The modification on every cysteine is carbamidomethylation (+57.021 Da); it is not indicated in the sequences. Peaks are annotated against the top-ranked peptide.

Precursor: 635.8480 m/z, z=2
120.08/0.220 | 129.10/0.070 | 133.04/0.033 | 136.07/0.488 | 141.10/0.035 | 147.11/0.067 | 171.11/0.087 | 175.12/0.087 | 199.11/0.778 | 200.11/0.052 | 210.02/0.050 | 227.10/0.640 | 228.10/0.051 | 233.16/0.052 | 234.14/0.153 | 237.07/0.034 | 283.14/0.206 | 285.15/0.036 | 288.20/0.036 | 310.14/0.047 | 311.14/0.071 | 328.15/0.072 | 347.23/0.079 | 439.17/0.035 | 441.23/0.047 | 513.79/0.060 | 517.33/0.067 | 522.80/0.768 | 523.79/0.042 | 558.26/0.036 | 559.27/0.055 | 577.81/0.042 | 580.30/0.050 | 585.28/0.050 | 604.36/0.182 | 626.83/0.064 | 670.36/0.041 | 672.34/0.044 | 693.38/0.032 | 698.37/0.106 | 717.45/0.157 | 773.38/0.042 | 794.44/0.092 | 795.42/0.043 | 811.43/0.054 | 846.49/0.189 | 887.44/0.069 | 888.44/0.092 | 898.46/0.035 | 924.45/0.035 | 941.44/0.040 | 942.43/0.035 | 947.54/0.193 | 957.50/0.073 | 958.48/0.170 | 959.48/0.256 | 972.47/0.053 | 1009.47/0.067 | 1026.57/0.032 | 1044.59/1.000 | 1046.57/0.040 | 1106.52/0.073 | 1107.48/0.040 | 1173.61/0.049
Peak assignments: 147.11: y1 +K; 234.14: y2 +S; 347.23: y3 +I; 517.33: y5 +GI; 604.36: y6 +S; 717.45: y7 +L; 846.49: y8 +E; 947.54: y9 +T; 1044.59: y10 +P; 522.80: y10^2+; 227.10: b2 +PE; 129.10: y1-H2O; 513.79: y10-H2O^2+; 199.11: a2; 171.11: internal-GI; 310.14: internal-EPT-H2O; 328.15: internal-EPT
Proposed peptides: {"PEPTELSGIISK": 0.99}
Mods: none; Elemental formula: C56H95N13O20; Precursor error: -0.1 ppm; Backbone bonds with an ion: 9 of 11; Protein: Piwi domain-containing protein (CELE_Y104H12D.2, Q9N5A2); Position in protein: 2-13; Protein's organism: Caenorhabditis elegans; Order not fixed by the main ion series: P1-E2, G8-I9

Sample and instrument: Material from Caenorhabditis elegans was analysed. Sample conditions: material: embryos; treatment: heat stress (26 °C); extract: GFP-Trap immunoprecipitation. The peptides result from digestion with trypsin. MS/MS on Orbitrap Exploris 480, fragmentation by HCD.